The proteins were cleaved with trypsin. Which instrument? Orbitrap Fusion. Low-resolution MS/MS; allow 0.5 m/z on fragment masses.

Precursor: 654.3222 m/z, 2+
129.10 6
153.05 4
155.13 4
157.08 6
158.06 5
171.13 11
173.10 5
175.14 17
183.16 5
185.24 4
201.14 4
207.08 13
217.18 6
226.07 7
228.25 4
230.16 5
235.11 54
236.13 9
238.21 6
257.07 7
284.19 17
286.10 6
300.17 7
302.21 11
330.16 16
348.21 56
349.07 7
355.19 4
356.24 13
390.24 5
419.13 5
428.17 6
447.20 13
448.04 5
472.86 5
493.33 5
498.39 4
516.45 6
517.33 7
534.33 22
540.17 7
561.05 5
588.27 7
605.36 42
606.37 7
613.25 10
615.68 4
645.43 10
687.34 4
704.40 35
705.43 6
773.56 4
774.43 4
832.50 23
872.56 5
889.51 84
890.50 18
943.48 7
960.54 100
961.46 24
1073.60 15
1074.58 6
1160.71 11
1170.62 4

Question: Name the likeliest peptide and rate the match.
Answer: M[Oxidation]SIAGQVASGSQR 0.99

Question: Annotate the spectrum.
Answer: y1-H2O 157.08 | y1 175.14 | a2 207.08 | b2-H2O 217.18 | b2 235.11 | y2-NH3 286.10 | b3-H2O 330.16 | b3 348.21 | y3 390.24 | b4 419.13 | y4 447.20 | y4 iso1 448.04 | y5-NH3 517.33 | y5 534.33 | y6-NH3 588.27 | y6 605.36 | y6 iso1 606.37 | precursor-H2O^2 645.43 | y7-NH3 687.34 | y7 704.40 | y7 iso1 705.43 | b8 774.43 | y8 832.50 | y9-NH3 872.56 | y9 889.51 | y9 iso1 890.50 | y10-NH3 943.48 | y10 960.54 | y10 iso1 961.46 | y11 1073.60 | y11 iso1 1074.58 | y12 1160.71

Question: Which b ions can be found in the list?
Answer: b2, b3, b4 and b8.

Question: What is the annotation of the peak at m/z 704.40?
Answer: The ion observed at m/z 704.40 is y7. It represents the last 7 residues (VASGSQR), charge 1+.